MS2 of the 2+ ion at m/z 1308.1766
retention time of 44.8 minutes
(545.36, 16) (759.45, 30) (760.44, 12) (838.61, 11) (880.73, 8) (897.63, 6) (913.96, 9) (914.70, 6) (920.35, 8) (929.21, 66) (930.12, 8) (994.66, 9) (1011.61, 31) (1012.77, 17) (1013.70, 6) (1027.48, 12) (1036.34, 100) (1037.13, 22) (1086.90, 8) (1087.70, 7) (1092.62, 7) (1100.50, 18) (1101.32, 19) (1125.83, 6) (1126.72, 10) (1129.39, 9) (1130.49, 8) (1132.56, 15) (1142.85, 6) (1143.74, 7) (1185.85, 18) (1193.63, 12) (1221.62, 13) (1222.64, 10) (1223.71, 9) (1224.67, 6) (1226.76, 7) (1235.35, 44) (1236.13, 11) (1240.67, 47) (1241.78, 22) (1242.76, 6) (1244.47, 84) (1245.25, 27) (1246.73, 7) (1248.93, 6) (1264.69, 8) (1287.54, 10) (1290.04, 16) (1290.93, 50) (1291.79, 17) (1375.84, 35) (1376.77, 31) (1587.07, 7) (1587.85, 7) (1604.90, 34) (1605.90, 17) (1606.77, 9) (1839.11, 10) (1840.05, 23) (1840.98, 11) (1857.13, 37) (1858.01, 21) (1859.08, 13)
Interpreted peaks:
mz,ion
545.36,y5
759.45,y7 +VD
1375.84,y12
1604.90,y15 +GGD
1011.61,b8
1125.83,b10 +GG
1240.67,b11 +D
1857.13,b16
929.21,b16^2+
1036.34,b18^2+ +VD
1185.85,b21^2+ +EGI
1235.35,b22^2+ +V
994.66,b8-NH3
760.44,y7 isotope
1012.77,b8 isotope
1241.78,b11 isotope
1376.77,y12 isotope
1605.90,y15 isotope
1858.01,b16 isotope
Suggested sequence: LRPFLLRDGGDC(+57.02)ELVDVDEGIVK
P(correct): 99%
Other candidates: none in contention
PTMs: carbamidomethylation on C12; Precursor mass error: -1.5 ppm; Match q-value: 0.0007; Order taken from the database: L1-D8, C12-D16, V17-D18, E19-I21

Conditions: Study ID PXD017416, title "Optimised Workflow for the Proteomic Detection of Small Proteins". organism=Bacillus subtilis subsp. subtilis str. 168. Recorded for this sample: strain: 168 trp+; material: cells (intracellular proteins); extract: Lys-C digest; method: LTQ Orbitrap Elite, CID. Note that fragmentation was by CID. Fragment masses are of low resolution, good to about 0.5 m/z.